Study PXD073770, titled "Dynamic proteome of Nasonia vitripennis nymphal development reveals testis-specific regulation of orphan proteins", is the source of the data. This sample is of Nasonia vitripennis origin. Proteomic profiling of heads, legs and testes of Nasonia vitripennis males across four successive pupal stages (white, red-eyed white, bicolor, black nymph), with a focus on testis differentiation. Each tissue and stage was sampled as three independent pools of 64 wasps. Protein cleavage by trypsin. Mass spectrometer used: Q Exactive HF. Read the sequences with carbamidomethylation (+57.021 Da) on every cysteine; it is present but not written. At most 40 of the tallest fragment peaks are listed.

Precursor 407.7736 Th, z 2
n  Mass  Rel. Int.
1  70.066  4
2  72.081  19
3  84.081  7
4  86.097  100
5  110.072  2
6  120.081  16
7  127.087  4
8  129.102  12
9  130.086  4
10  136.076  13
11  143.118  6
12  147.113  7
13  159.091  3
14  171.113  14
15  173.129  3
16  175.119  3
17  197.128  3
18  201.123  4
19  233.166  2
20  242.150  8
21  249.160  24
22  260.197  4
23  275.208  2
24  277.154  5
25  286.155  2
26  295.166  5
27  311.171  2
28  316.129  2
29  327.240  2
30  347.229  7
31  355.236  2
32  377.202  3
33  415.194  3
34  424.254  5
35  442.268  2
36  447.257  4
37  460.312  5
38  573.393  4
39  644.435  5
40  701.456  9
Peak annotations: 147.113 [y1 +K], 260.197 [y2 +I], 347.229 [y3 +S], 460.312 [y4 +L], 573.393 [y5 +L], 644.435 [y6 +A], 701.456 [y7 +G], 171.113 [b2 +LG], 242.150 [b3 +A], 355.236 [b4 +L], 129.102 [y1-18], 130.086 [y1-17], 143.118 [a2], 327.240 [a4], 173.129 [internal LS-28], 201.123 [internal LS], 84.081 [imm(K-17)], 86.097 [imm(L/I)]
ID: LGALLSIK
P(correct): 99%
Precursor mass error: +0.3 ppm | Matched intensity: 61% | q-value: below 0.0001 | Source protein: Uncharacterized protein (107980454, A0A7M7QVB9) | Residues: 1176-1183 | Residues whose order the peaks leave open: none